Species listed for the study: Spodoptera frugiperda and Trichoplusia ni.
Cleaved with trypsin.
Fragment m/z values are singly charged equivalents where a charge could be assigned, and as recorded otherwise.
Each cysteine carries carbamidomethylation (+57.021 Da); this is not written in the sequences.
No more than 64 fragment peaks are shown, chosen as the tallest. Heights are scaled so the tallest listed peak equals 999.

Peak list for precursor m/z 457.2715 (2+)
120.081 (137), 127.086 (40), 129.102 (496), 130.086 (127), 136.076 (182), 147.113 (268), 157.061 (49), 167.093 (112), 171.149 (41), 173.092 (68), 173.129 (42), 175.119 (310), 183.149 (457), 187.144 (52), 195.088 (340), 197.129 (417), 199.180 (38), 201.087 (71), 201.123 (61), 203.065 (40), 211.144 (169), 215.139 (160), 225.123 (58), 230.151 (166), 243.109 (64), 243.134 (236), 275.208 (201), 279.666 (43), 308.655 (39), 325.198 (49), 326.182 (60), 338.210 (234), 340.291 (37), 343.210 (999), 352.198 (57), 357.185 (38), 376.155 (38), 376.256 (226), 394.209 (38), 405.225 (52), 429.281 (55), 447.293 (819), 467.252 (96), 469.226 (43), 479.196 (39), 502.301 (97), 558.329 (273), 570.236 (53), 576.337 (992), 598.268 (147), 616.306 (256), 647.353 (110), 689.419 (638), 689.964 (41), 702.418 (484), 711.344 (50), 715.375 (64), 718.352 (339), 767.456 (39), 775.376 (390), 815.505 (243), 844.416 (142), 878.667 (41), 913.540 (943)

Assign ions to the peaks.
129.102 = y1-H2O, 130.086 = y1-NH3, 147.113 = y1, 197.129 = a2, 225.123 = b2, 275.208 = y2, 279.666 = y5-H2O++, 338.210 = b3, 376.256 = y3, 429.281 = y4-H2O, 447.293 = y4, 467.252 = b4, 558.329 = y5-H2O, 576.337 = y5, 689.419 = y6, 913.540 = precursor

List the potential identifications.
{"[Gln->pyro-Glu]-QLLEATKK": 0.99}

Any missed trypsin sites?
The sequence shows 1: after K7.

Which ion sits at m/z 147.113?
The peak at m/z 147.113 is the ion y1, which here means the last residue (K), charge 1+.

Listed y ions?
y1, y2, y3, y4, y5 and y6.

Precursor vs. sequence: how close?
Theory gives m/z 457.2713; the error is then +0.5 ppm.